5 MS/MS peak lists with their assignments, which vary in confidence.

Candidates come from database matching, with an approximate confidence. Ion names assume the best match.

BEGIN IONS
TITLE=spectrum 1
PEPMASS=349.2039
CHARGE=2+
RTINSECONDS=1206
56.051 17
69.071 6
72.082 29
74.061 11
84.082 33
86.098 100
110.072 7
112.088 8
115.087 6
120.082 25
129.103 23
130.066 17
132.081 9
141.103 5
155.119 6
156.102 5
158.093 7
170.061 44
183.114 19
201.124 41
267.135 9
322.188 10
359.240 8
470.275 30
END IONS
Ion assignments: b2+ 201.124; immonium K-NH3 84.082; immonium V 72.082; y1-H2O+ 129.103; b2-H2O+ 183.114; a1+ 74.061; immonium H 110.072
Best hit: TVAAAHK, weak, 60%
Measured neutral mass: 696.393 Da

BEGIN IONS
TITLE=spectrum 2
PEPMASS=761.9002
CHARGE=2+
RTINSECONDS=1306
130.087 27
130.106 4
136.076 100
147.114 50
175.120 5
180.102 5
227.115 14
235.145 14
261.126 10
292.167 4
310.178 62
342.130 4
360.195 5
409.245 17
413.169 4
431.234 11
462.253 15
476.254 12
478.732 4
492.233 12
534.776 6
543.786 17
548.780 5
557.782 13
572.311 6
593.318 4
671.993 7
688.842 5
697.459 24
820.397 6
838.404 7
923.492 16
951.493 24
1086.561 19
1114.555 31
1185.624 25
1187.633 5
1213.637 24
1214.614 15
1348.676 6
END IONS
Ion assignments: immonium Y 136.076; y2+ 310.178; y1+ 147.114; b9+ 1114.555; y1-NH3+ 130.087; a10+ 1185.624; b10+ 1213.637; b8+ 951.493; a9+ 1086.561; y3+ 409.245; a8+ 923.492; b2-NH3+ 227.115; b9++ 557.782; b8++ 476.254; b7+ 838.404; b7-H2O+ 820.397; y4+ 572.311; b11++ 688.842; b9-H2O++ 548.780; y2-H2O+ 292.167
Best hit: SRKESYSIYVYK, strong, 90%
Modified residues: none; Calculated monoisotopic mass: 1521.7827 Da; Bonds covered: 5 of 11; Measured neutral mass: 1521.786 Da

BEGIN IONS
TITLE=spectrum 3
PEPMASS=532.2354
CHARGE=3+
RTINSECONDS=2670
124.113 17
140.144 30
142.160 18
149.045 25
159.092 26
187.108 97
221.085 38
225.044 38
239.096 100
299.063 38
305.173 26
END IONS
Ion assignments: y3++ 187.108
Best hit: AEDAREEEYEPEK, weak, 60%
Measured neutral mass: 1593.684 Da

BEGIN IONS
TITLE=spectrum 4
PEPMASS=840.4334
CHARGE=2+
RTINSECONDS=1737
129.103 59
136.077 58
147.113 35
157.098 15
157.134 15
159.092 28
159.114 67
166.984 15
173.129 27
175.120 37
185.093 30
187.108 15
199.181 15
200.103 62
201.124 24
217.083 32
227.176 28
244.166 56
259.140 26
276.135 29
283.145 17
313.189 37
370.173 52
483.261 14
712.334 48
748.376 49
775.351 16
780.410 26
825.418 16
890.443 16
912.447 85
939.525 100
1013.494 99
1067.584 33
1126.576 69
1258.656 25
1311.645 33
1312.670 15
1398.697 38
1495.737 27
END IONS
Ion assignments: -
Best hit: unidentified
Measured neutral mass: 1678.852 Da

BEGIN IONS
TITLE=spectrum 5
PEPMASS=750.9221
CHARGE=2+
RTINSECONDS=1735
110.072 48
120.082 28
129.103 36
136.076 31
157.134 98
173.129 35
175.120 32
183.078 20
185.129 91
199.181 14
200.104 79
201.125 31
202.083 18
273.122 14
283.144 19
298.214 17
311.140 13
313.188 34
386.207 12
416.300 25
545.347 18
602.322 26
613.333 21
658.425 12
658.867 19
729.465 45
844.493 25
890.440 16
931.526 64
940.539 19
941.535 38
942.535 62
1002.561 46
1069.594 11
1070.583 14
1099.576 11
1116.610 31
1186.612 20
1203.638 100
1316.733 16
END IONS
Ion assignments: -
Best hit: none found
Measured neutral mass: 1499.830 Da

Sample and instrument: The sample was prepared from Homo sapiens. Sample details: strain: HEK293T; material: mitochondrial lysate pull-down; treatment: bait: TRAP1 E115A/R402A (low ATPase). enzyme=trypsin. Setup: Q Exactive, HCD.